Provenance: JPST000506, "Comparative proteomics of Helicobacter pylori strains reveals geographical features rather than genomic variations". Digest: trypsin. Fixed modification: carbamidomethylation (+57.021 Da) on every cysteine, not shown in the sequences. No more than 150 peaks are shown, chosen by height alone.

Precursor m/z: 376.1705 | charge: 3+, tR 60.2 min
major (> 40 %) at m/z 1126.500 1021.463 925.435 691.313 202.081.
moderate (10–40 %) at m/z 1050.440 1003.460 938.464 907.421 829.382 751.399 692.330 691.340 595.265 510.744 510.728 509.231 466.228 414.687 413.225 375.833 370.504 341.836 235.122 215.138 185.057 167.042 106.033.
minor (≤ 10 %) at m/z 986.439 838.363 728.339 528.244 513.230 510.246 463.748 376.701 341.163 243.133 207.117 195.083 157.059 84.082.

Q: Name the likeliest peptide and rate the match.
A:
1. SNPHYDTHR | 99%

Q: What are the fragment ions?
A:
185.06 b2-NH3
202.08 b2
207.12 y3 2+
413.23 y3
414.69 y6 2+
510.25 y4-H2O
528.24 y4
691.31 y5
907.42 y7-H2O
925.44 y7
1021.46 y8-H2O
1126.50 parent